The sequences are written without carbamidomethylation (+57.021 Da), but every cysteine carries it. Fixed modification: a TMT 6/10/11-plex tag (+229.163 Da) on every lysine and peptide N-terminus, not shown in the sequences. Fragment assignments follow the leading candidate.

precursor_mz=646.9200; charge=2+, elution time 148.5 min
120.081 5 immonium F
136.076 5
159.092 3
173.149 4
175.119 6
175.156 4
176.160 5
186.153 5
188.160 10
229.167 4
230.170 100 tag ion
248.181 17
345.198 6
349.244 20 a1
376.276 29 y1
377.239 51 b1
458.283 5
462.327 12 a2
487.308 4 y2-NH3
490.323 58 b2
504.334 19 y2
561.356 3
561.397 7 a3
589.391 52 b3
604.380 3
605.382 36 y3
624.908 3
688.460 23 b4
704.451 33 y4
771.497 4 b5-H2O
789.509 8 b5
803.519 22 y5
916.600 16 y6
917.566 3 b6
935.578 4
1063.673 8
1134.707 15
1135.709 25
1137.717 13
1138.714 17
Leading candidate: FLVVTQK (0.99)
Modified residues: only the fixed ones; Elemental formula: C56[13C]8H107N11[15N]2O14; Theoretical neutral mass: 1291.8270 Da; Error: -1.2 ppm; Explained intensity: 75%; Cleavages seen: 6 of 6; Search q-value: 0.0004; From protein: E3 ubiquitin-protein ligase HUWE1 (HUWE1, Q7Z6Z7); Precursor neutral mass: 1291.825 Da; Stretches of unproven order: none

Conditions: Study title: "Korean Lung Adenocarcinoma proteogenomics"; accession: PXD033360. In terms of species, the sample is from Homo sapiens. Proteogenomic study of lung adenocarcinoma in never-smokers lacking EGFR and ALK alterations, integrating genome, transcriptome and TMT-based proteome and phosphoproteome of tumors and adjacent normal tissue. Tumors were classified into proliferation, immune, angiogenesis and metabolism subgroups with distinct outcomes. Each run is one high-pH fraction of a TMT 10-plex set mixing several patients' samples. Experimental condition: material: lung tissue; clinical group: never-smoker lung adenocarcinoma without EGFR or ALK alteration; extract: tryptic peptides, high-pH reversed-phase fraction, global proteome; fraction: 8. Digest: trypsin. Peptides were fragmented with HCD and the spectra were recorded on Q Exactive.